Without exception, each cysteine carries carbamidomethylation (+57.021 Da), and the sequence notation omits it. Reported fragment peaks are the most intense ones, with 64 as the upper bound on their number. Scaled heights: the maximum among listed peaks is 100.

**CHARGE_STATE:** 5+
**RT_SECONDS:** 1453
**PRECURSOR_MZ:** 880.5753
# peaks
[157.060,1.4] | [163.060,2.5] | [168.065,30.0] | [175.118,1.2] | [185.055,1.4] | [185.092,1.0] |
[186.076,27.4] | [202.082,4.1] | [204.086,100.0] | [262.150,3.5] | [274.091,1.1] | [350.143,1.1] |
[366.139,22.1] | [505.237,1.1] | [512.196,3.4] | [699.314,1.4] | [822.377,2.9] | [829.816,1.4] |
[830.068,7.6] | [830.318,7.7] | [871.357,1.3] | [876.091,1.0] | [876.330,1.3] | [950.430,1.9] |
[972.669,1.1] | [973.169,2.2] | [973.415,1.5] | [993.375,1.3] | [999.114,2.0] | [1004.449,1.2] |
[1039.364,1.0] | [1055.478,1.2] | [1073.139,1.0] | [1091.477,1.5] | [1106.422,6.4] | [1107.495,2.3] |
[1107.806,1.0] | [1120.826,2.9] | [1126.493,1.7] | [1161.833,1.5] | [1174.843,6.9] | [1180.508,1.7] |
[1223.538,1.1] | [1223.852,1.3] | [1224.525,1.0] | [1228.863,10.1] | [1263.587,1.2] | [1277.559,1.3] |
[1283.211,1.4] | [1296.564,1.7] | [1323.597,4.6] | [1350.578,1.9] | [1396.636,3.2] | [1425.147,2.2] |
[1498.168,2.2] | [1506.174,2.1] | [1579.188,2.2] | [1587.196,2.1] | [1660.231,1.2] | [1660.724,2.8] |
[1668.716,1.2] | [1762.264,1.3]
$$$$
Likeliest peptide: no peptide assigned
Precursor neutral mass: 4397.840 Da

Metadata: Proteins were subjected to digestion with trypsin. The method of fragmentation was HCD.